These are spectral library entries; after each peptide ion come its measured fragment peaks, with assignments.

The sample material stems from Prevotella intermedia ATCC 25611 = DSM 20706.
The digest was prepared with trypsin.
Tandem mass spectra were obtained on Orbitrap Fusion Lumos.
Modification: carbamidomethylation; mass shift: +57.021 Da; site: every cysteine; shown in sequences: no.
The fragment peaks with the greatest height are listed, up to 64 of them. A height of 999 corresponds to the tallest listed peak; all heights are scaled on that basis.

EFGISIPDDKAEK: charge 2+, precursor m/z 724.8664
120.080 28 Imm-F
129.102 23 y1-H2O
130.086 19 y1-NH3
143.117 102 internal-GI-CO
147.112 25 y1
171.112 23 internal-GI
173.128 26 internal-IS-CO
183.112 27 internal-IS-H2O
201.123 21 internal-IS
231.112 87
240.134 46
244.128 15 internal-DK
249.123 220 a2
258.144 60 y2-H2O
259.107 236 b2-H2O
277.118 75 b2
288.134 90
312.155 24
316.128 73 b3-H2O
328.113 41 internal-PDD
334.139 210 b3
347.192 36 y3
353.217 16
387.202 24
401.218 154
401.700 38 y7^2+
403.160 25
405.212 13 internal-FGIS
419.228 71 a4
421.170 13
429.212 47 b4-H2O
447.223 30 b4
456.208 155 internal-PDDK
459.223 16
475.287 78 y4
498.234 84
509.234 37
515.286 13
516.244 169 b5-H2O
527.245 90 internal-PDDKA
534.255 38 b5
586.810 22 y11^2+
590.314 113 y5
601.333 15
629.329 13 b6-H2O
638.278 13
656.287 121 internal-PDDKAE
674.299 31
705.340 25 y6
715.859 22 precursor-H2O^2+
716.361 26 precursor-H2O^2+ 13C
727.360 25
769.372 15
784.383 59 y7-H2O
802.392 999 y7
856.403 32
897.466 16 y8-H2O
908.480 19
915.476 128 y8
984.498 21 y9-H2O
1002.507 450 y9
1026.505 17
1115.590 36 y10
1172.611 135 y11
Confidence in the match: 99%

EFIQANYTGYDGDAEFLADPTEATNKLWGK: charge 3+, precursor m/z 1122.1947
120.080 310 Imm-F
129.102 96 y1-H2O
136.076 184 Imm-Y
147.112 65 y1
159.092 69 Imm-W
186.088 91 internal-AN
200.102 104 internal-QA
201.086 67 internal-AE
204.134 210 y2
231.113 123
233.165 125 internal-FI-CO
242.150 338 internal-IQ
249.123 692 a2
259.107 148 b2-H2O
261.160 94 internal-FI
277.118 748 b2
297.120 129
314.145 81 internal-QAN
328.150 73 internal-PTE
341.105 76
344.197 144
348.155 67 internal-AEF
372.192 245 b3-H2O
379.200 68
389.219 182 internal-FIQ
390.212 370 y3
442.322 81
503.299 171 y4
561.232 122
571.289 67 b5-H2O
589.296 98 b5
600.233 72
609.216 96
615.256 68
618.249 75
622.836 135 y11^2+
623.335 145 y11^2+ 13C
631.395 103 y5
680.351 78 y12^2+
686.312 130 b6-NH3
742.375 113
745.435 117 y6
773.781 72
837.442 135 y15-NH3^2+
846.487 138 y7
855.457 162
911.343 78
917.518 212 y8
1024.524 77
1041.528 215
1046.560 106 y9
1147.619 98 y10
1156.559 72
1199.559 89 y22^2+
1226.653 108 y11-H2O
1227.622 144 y11-NH3
1244.663 999 y11
1251.075 78
1359.691 264 y12
1430.729 401 y13
1543.813 173 y14
1690.896 149 y15
1821.681 85
1854.402 74
Confidence in the match: 99%

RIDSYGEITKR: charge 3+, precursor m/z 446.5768
102.041 55
102.055 209 Imm-E
103.443 53
104.574 60
107.892 61
110.096 70
114.127 73
119.901 68
120.080 250
129.102 999
130.086 239
136.075 716 Imm-Y
141.064 85
143.117 82
147.112 360
150.506 88
155.118 176
165.050 90
169.132 88
171.112 335
173.129 98
175.118 323 y1
178.242 262
185.092 96
186.866 112
196.280 110
251.175 318
259.176 148 y4^2+
287.728 89
303.214 119 y2
319.781 100
329.346 109
353.197 132
381.194 152
381.697 154
385.219 326 b3
389.709 313
401.178 233
404.262 621 y3
472.252 680 b4
476.210 134
495.254 154
517.346 404 y4
589.221 171
591.240 205
606.288 243
624.300 371
635.312 150 b5
650.313 266
692.336 329 b6
703.411 414 y6
761.342 287
776.352 132
778.411 161
794.391 123
821.379 320 b7
1075.745 110
Confidence in the match: 99%

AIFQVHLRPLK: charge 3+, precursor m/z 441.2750
101.071 29 Imm-Q
110.071 227 Imm-H
120.080 450 Imm-F
129.102 71 y1-H2O
130.086 46 y1-NH3
147.113 83 y1
155.093 28
157.109 29
157.133 999 a2
158.092 60
165.102 233
175.119 680
185.128 147 b2
200.139 50
211.144 31 internal-PL
233.165 28
237.135 46 internal-VH
248.114 92
248.139 29 internal-FQ-CO
252.146 100
259.108 92
266.125 200
276.134 506 internal-FQ
278.125 37
283.151 62
284.135 30
295.151 151
312.177 46
348.167 28
357.249 113 y3
375.202 39 internal-FQV
380.204 86
382.250 266 y6^2+
388.172 42
389.219 33 internal-IFQ
405.199 162
407.252 31 internal-HLR
422.227 44
423.210 315
431.785 152 y7^2+
484.267 40
486.809 88
487.303 188 y8-NH3^2+
495.814 94 y8^2+
498.340 40
505.301 68
512.261 59 internal-FQVH
513.351 152 y4
551.830 79
560.837 48 y9-NH3^2+
569.348 611 y9^2+
609.408 29 y5-NH3
625.344 43
625.890 40 y10^2+
626.435 319 y5
635.399 74
734.467 72
746.471 33 y6-NH3
763.493 532 y6
781.447 72
845.535 37 y7-NH3
862.561 445 y7
963.587 29
990.620 41 y8
Confidence in the match: 99%

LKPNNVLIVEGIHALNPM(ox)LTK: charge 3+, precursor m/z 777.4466
110.071 108 Imm-H
120.081 45
129.102 999 y1-H2O
136.076 66
147.113 66 y1
212.103 185
229.093 45
242.186 134 b2
248.161 82 y2
326.146 249 internal-PNN
327.203 51 internal-NVL
328.162 43 internal-NNV
397.220 109
408.189 65
425.215 261 internal-PNNV
488.784 50 y9-CH4SO^2+
520.782 127 y9^2+
521.279 130
530.274 45
538.300 191 internal-PNNVL
541.336 71 y5-CH4SO
553.821 74
605.334 167 y5
634.357 58
651.383 98 internal-PNNVLI
675.725 43
676.058 61
697.055 130 y19^3+
719.377 94 y6
719.891 60 y13^2+
720.392 94 y13^2+ 13C
740.090 54
750.451 58
768.463 57 y7-CH4SO
800.976 79 y15-CH4SO^2+
832.462 98 y7
832.976 135 y15^2+
833.476 217 y15^2+ 13C
834.466 47
839.500 96 y8-CH4SO
863.505 44 b16^2+
882.508 41 y16^2+
903.498 132 y8
939.534 54 y17^2+
947.536 43
976.560 92 y9-CH4SO
997.053 66
1013.080 88 y19-CH4SO^2+
1013.581 123 y19-CH4SO^2+ 13C
1040.558 169 y9
1045.079 140 y19^2+
1045.580 241 y19^2+ 13C
1146.664 58 y11-CH4SO
1210.663 73 y11
1227.582 115
1275.707 65 y12-CH4SO
1339.705 66 y12
1374.775 73 y13-CH4SO
1438.774 84 y13
1484.824 48
1485.829 48
1487.858 43 y14-CH4SO
1551.858 60 y14
1664.945 44 y15
Confidence in the match: 99%